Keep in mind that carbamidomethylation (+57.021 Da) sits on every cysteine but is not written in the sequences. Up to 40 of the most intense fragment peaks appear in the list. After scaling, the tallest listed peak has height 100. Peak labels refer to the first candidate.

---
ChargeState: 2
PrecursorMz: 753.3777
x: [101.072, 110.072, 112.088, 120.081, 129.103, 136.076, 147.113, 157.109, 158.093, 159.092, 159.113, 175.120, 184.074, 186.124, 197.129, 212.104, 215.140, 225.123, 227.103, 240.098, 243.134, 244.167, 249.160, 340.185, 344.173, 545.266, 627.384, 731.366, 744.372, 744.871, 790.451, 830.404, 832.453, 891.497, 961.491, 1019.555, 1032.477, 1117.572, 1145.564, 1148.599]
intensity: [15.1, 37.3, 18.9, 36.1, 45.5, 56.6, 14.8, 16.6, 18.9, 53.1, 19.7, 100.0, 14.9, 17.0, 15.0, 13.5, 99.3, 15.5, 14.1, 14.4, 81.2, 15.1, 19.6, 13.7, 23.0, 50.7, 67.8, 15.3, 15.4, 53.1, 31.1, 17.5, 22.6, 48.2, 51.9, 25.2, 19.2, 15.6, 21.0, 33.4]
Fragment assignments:
y1 +R: 175.120
y7: 832.453
y8 +E: 961.491
b5: 545.266
b8 +EGV: 830.404
b10 +MA: 1032.477
b11 +L: 1145.564
y1-H2O: 157.109
y1-NH3: 158.093
y2-NH3: 344.173
a11: 1117.572
p-H2O^2: 744.372
p-NH3^2: 744.871
Imm-R-NH3: 112.088
Imm-W: 159.092
Call: RTTADEGVMALWR
Conf.: 99%
Intensity explained: 39%
Cleavages seen: 6 of 12
From protein: ADP,ATP carrier protein (aac, P02723)
Measured neutral mass: 1504.741 Da

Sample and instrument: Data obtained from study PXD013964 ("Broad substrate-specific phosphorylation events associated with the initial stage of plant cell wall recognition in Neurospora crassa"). The sample originates from Neurospora crassa. Protease used: trypsin. The instrument was Q Exactive.